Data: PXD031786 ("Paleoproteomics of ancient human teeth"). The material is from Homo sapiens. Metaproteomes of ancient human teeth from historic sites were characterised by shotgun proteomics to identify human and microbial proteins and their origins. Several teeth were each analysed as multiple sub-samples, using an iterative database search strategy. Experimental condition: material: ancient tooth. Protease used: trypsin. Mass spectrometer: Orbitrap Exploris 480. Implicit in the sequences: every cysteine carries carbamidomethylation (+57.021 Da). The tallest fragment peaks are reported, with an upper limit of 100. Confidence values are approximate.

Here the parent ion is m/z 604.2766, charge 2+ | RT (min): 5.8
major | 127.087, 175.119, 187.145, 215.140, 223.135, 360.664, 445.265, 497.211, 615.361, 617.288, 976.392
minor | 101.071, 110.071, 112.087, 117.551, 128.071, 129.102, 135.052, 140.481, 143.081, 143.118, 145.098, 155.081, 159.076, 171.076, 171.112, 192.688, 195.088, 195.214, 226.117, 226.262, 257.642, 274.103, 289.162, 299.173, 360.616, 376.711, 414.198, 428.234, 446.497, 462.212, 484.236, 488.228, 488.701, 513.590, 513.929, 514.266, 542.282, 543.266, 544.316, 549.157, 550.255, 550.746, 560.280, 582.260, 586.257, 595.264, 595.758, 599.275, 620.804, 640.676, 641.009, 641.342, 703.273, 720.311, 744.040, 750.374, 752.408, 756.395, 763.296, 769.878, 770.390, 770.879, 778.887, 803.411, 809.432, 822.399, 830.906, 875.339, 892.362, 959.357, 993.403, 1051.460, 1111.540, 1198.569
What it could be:
  TITGDCN[+0.9840]NRR, high
PTMs: deamidation on N7
Chemical formula: C45H78N18O19S
Matched intensity: 47%
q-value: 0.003
Source protein: Lactoperoxidase (LPO, P22079)
Taxon: Homo sapiens
Order taken from the database: T1-I2, G4-D5, N8-R9
Interpreted peaks: 175.119 y1, 445.265 y3, 560.280 y4, 720.311 y5, 360.664 y5²⁺, 892.362 y7, 993.403 y8, 497.211 y8²⁺, 215.140 b2, 488.228 b5, 763.296 b7, 428.234 y3-NH3, 542.282 y4-H2O, 543.266 y4-NH3, 875.339 y7-NH3, 976.392 y8-NH3, 488.701 y8-NH3²⁺, 187.145 a2, 595.264 parent-H2O²⁺, 595.758 parent-NH3²⁺, 159.076 internal TG, 274.103 internal TGD, 112.087 R-NH3 immonium